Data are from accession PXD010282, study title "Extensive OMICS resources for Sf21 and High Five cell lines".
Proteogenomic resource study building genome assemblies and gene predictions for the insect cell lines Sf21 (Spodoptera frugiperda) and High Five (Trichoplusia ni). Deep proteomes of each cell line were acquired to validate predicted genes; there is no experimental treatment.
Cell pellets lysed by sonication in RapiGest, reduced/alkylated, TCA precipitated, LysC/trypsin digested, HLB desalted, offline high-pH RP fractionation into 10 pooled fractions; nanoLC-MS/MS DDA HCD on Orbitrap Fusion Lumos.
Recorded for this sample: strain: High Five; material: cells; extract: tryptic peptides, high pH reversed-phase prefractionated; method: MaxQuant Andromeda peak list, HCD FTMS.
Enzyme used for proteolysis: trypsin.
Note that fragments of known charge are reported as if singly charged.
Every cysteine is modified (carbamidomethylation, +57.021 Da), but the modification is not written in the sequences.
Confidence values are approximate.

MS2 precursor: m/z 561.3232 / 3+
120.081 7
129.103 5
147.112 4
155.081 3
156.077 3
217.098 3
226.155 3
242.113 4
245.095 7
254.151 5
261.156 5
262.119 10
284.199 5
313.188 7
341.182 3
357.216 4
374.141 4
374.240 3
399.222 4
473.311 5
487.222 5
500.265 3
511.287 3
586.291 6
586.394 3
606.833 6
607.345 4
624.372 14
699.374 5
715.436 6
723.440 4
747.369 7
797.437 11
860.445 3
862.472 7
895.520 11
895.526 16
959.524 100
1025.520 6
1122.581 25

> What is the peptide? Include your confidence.
IGIVSPGVPM[Oxidation]EIVLNK (confidence 99%)

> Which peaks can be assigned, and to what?
y1-H2O+: 129.103
y1+: 147.112
int PG: 155.081
int SPG: 242.113
int PM[Oxidation]: 245.095
int PGV: 254.151
y2+: 261.156
b3+: 284.199
int VSPG: 341.182
y3-NH3+: 357.216
int PM[Oxidation]E: 374.141
y3+: 374.240
y4+: 473.311
int PM[Oxidation]EI: 487.222
int PM[Oxidation]EIV: 586.291
y5+: 586.394
y11++: 606.833
b7+: 624.372
int PM[Oxidation]EIVL: 699.374
y6+: 715.436
b8+: 723.440
y7+: 862.472
y8-CH4SO+: 895.526
y8+: 959.524

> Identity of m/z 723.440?
The ion observed at m/z 723.440 is b8+. It represents the first 8 residues (IGIVSPGV), charge 1+.

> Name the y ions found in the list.
y1, y2, y3, y4, y5, y6, y7, y8 and y11.